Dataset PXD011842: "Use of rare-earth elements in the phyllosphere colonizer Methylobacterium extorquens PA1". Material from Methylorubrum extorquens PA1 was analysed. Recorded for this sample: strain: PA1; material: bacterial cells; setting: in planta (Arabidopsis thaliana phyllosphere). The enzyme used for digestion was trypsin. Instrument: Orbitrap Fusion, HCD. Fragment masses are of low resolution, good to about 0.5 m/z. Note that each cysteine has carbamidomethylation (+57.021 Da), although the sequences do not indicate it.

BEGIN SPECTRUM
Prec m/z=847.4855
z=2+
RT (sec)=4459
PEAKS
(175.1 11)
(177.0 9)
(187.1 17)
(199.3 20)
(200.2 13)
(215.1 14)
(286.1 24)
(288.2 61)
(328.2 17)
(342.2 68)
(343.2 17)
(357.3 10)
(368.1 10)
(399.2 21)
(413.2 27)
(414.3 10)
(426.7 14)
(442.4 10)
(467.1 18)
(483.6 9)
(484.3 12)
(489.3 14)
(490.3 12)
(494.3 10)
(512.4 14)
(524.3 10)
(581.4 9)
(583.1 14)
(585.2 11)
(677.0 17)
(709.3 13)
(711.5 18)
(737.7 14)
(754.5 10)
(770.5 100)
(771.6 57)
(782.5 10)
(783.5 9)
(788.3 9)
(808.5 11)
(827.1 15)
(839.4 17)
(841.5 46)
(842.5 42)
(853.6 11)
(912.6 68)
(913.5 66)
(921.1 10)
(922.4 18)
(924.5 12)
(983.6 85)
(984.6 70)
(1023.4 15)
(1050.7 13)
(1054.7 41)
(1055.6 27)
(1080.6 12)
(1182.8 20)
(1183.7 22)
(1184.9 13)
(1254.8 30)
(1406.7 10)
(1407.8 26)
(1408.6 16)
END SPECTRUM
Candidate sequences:
1) LLDVAQAAAAPLATAAAR, 99%
Modified residues: none
Intensity explained: 47%
Backbone bonds with an ion: 9 of 17
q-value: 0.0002
Species: Methylorubrum extorquens
Order not shown by the fragments: L1-D3, V4-A5, P11-A13, T14-A17
Assignments: y1 at 175.1, a2 at 199.3, b3 at 342.2, a4 at 413.2, a5 at 484.3, y5 at 489.3, b5-H2O at 494.3, b5 at 512.4, y15++ at 677.0, b7 at 711.5, a8 at 754.5, y8 at 770.5, y8 13C at 771.6, b8 at 782.5, y9 at 841.5, b9 at 853.6, y10 at 912.6, b10 at 924.5, y11 at 983.6, y12 at 1054.7, y12 13C at 1055.6, y13 at 1182.8